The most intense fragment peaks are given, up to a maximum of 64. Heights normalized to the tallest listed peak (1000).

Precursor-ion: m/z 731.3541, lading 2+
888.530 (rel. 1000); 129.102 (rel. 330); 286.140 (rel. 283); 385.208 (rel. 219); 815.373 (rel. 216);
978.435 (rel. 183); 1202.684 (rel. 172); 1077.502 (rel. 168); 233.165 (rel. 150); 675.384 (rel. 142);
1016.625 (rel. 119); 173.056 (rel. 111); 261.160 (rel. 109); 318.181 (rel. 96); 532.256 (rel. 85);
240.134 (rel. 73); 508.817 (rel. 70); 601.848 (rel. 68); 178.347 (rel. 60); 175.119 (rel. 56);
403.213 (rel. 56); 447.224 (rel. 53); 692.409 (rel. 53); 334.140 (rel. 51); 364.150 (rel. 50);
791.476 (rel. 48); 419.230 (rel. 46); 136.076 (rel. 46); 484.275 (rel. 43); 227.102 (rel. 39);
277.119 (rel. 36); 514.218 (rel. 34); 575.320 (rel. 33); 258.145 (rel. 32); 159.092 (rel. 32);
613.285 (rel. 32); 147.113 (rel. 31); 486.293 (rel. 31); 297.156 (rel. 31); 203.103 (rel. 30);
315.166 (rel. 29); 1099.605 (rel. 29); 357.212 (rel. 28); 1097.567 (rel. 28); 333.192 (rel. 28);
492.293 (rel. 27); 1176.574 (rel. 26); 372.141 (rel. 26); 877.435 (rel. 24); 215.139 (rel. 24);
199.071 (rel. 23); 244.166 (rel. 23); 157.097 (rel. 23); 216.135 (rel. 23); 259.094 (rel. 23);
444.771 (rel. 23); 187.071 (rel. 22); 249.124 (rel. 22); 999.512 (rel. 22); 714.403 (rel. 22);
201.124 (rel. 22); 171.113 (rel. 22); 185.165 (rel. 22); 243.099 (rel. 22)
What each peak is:
175.12 y1
403.21 y3
532.26 y4
815.37 y7
978.44 y8
1077.50 y9
1176.57 y10
173.06 b1
286.14 b2
385.21 b3
484.28 b4
258.15 a2
357.21 a3
136.08 imm Y
Leading candidate: (carb)-ELVVYPADEPMR, probable, 90%
Chemical formula: C64H100N16O21S
Theoretical neutral mass: 1460.6970 Da
Precursor mass error: -2.3 ppm
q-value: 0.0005
Measured neutral mass: 1460.694 Da
Order not shown by the fragments: P6-D8, P10-M11

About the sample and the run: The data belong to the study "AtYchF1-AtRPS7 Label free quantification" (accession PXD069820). Organism of origin: Arabidopsis thaliana. Experimental condition: material: whole seedlings; time: 11 days old. Proteolytic enzyme: trypsin. Precursors were fragmented using HCD; instrument: Orbitrap Fusion Lumos.